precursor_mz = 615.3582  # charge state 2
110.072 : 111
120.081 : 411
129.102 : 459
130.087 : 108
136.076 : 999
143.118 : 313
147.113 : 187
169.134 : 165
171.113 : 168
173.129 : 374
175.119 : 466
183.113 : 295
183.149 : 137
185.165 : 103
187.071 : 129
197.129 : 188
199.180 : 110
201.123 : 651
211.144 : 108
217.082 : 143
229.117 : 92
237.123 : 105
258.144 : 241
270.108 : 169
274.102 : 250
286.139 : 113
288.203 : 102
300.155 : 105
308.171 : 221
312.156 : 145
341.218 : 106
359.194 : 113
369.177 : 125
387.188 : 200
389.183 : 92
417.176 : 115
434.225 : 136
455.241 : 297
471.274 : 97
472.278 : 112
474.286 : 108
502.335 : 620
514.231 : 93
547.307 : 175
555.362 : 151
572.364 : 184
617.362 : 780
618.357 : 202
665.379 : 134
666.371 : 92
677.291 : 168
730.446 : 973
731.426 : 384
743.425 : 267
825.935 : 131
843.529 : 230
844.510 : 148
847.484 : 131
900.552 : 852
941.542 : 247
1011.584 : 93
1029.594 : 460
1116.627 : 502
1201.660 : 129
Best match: (cam)-EISLDTLILR
Assignment confidence: 70%
Not ruled out: E(cam)ISLDTLILR [15%]
Source protein: NFU1 iron-sulfur cluster scaffold homolog, mitochondrial (GEV33_013528, A0A8J6H7F7) | Observed mass: 1228.702 Da
Labelled peaks for the first candidate: {"y6": 730.446, "y1": 175.119, "y7": 843.529, "b3": 387.188, "b1": 187.071, "b3-H2O": 369.177, "a3": 359.194, "b2": 300.155, "y2": 288.203}

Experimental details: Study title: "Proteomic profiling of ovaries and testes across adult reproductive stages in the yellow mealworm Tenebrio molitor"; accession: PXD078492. Derived from Tenebrio molitor. Sample conditions: material: ovary; time: 1 days post-eclosion. Digestion enzyme: trypsin. MS2 spectra: HCD, acquired on Q Exactive HF.